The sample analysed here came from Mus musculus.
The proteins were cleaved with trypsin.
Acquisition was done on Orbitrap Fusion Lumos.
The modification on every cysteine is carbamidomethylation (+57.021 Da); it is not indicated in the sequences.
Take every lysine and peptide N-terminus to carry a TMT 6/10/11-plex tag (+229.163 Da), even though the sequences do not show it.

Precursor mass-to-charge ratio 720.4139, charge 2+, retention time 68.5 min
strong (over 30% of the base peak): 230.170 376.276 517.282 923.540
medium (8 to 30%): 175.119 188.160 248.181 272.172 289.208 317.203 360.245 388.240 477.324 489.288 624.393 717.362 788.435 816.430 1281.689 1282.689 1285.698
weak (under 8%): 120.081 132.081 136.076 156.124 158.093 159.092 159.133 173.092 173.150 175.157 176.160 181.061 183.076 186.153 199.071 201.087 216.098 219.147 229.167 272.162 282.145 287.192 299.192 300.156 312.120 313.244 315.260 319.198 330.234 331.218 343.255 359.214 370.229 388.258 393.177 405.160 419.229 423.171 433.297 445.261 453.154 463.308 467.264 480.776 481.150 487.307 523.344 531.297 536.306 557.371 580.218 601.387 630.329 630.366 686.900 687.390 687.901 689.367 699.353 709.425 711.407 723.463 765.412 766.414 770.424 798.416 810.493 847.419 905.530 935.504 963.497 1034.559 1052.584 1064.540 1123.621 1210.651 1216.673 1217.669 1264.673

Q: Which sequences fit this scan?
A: {"SAEP(ox)SVFTK": "fairly confident, 90%"}

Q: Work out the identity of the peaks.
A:
120.081: F immonium
173.092: internal AE-CO
183.076: internal AE-H2O
201.087: internal AE
230.170: cleaved tag
282.145: internal P(ox)SV-H2O
289.208: a1
300.156: internal P(ox)SV
317.203: b1
360.245: a2
370.229: b2-H2O
376.276: y1
388.240: b2
477.324: y2
489.288: a3
517.282: b3
624.393: y3
630.329: b4
689.367: a5
699.353: b5-H2O
711.407: precursor-H2O^2
717.362: b5
723.463: y4
788.435: a6
798.416: b6-H2O
810.493: y5
816.430: b6
905.530: y6-H2O
923.540: y6
935.504: a7
963.497: b7
1052.584: y7
1064.540: b8
1123.621: y8

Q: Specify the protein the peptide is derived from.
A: Glutamate receptor 3 (Gria3, Q9Z2W9), residues 702 to 710.

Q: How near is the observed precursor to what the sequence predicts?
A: Computed m/z 720.4109, giving +4.1 ppm error.

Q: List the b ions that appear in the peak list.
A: b1, b2, b3, b4, b5, b6, b7 and b8.